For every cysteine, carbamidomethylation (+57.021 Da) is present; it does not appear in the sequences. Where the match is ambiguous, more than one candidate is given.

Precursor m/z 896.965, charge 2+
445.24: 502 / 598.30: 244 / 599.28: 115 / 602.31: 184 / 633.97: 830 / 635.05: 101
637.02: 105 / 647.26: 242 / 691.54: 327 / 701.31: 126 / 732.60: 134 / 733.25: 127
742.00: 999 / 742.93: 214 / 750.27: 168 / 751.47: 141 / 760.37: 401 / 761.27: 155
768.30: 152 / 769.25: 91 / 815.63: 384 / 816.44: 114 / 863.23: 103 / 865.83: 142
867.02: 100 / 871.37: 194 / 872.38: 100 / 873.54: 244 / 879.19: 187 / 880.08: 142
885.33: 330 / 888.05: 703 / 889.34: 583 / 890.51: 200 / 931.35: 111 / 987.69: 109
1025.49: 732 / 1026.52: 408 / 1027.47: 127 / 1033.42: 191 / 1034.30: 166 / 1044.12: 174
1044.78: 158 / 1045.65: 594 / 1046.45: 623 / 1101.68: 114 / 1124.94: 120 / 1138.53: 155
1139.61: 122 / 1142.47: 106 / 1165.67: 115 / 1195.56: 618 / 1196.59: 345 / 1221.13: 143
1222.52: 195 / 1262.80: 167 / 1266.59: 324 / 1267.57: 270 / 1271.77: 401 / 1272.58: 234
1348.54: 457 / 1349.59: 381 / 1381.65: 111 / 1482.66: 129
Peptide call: YFTDAGLK(+8)ELSDFLR(+10)
Probability: 99%
PTMs: a heavy SILAC label on K8 and a heavy SILAC label on R15
Elemental formula: C70[13C]12H123N13[15N]6O25
Calculated monoisotopic mass: 1791.9162 Da
Bond coverage: 11 of 14
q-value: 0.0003
Neutral mass: 1791.915 Da
Peak assignments: 445.24 is y3, 647.26 is y5, 760.37 is y6, 889.34 is y7, 1025.49 is y8, 1138.53 is y9, 1195.56 is y10, 1266.59 is y11, 633.97 is y11²⁺, 1381.65 is y12, 691.54 is y12²⁺, 1482.66 is y13, 742.00 is y13²⁺, 815.63 is y14²⁺, 768.30 is b7, 1033.42 is b9, 1348.54 is b12, 871.37 is y7-H2O, 750.27 is b7-H2O, 598.30 is b5 or y10²⁺, 888.05 is p-H2O²⁺, 761.27 is y6 isotope, 769.25 is b7 isotope, 890.51 is y7 isotope, 1026.52 is y8 isotope, 1139.61 is y9 isotope, 1196.59 is y10 isotope, 1267.57 is y11 isotope, 1349.59 is b12 isotope

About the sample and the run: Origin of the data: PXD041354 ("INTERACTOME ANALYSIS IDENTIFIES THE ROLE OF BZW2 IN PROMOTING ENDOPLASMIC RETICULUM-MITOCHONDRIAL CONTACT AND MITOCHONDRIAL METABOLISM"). Sampled organism(s): Homo sapiens. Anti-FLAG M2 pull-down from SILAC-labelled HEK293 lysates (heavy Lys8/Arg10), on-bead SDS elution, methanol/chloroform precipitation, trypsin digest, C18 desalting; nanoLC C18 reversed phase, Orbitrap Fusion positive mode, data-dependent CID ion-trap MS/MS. Sample details: strain: HEK293; material: cells; genotype: stable BZW2 expression; extract: anti-FLAG immunoprecipitation. The protease here was trypsin. How were the spectra acquired? On Orbitrap Fusion, using CID. Fragment m/z values are accurate only to about 0.5.